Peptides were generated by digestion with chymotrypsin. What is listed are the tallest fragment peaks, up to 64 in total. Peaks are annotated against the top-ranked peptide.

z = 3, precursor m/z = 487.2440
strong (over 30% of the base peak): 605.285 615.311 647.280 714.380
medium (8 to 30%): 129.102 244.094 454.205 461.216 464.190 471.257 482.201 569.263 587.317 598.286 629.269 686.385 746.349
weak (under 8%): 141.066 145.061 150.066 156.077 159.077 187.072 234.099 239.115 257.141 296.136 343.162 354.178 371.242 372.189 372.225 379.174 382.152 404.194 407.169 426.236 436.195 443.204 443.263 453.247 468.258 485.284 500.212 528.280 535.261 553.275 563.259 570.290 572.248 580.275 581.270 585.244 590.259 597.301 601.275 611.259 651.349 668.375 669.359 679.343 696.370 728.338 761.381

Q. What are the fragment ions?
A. 404.194 [y3], 461.216 [y4], 590.259 [y5], 647.280 [y6], 746.349 [y7], 145.061 [b2], 372.225 [b4], 615.311 [b6], 714.380 [b7], 443.204 [y4-H2O], 572.248 [y5-H2O], 629.269 [y6-H2O], 728.338 [y7-H2O], 468.258 [b5-H2O], 597.301 [b6-H2O], 598.286 [b6-NH3], 696.370 [b7-H2O], 570.290 [b12-H2O^2], 587.317 [a6], 686.385 [a7], 141.066 [internal GT-H2O], 159.077 [internal GT], 187.072 [internal GE], 239.115 [internal TH], 244.094 [internal NE], 296.136 [internal GTH], 343.162 [internal NEV], 354.178 [internal KNE-H2O], 372.189 [internal KNE], 471.257 [internal VKNE]

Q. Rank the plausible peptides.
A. SGVKNEVVGEGTHF (0.99)

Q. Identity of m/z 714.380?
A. You are looking at b7 at m/z 714.380, which corresponds to the first 7 residues (SGVKNEV), charge 1+.

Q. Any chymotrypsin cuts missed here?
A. No missed sites.